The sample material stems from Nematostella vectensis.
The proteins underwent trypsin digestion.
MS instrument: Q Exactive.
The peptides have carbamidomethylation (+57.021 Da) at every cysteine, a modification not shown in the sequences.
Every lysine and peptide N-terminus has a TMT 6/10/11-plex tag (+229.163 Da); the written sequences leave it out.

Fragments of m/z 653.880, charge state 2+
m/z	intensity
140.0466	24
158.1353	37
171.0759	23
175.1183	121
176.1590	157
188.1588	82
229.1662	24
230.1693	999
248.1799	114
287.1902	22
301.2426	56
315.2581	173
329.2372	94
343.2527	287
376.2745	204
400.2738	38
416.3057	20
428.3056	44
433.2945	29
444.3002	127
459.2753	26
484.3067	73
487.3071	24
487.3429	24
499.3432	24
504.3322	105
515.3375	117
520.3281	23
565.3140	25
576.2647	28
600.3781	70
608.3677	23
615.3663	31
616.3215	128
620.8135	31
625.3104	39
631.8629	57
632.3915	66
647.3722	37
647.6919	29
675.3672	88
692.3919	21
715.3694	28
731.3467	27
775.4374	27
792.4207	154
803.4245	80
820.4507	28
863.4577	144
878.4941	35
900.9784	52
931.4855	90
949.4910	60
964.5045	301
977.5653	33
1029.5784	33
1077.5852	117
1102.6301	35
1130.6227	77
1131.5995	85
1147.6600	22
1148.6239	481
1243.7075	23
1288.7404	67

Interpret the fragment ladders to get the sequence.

The 2+ precursor at m/z 653.880 corresponds to a neutral mass of 1305.745 Da.

y-ion series, C-terminus onward, starting at 19.018 (water plus a proton):
y1 376.2745: +357.2567 = K(+229.16)
y2 504.3322: +128.0577 = Q
y3 632.3915: +128.0593 = Q
y4 792.4207: +160.0292 = C(+57.02)
y5 863.4577: +71.0370 = A
y6 964.5045: +101.0468 = T
From the last y ion to the intact peptide (MH+): 342.25 = L/I with the terminal +229.16

Reading the b ions from the N-terminus, with a proton (1.007) as the start:
b1 343.2527: +342.2454 = L/I with the terminal +229.16
b2 444.3002: +101.0475 = T
b3 515.3375: +71.0373 = A
b4 675.3672: +160.0297 = C(+57.02)
b5 803.4245: +128.0573 = Q
b6 931.4855: +128.0610 = Q
Final b -> MH+ less water: 357.26 = K(+229.16)

So the match is LTACQQK, and its mass works out to 1305.748 Da. The mass differences alone cannot distinguish L from I.

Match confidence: confident, 99%
Ions assigned: whole tag 230.1693, a1 315.2581, b1 343.2527, y1 376.2745, a2 416.3057, b2 444.3002, y2-NH3 487.3071, a3 487.3429, y2 504.3322, b3 515.3375, y3-NH3 615.3663, y3 632.3915, a4 647.3722, b4 675.3672, y4 792.4207, b5 803.4245, y5 863.4577, b6 931.4855, y6 964.5045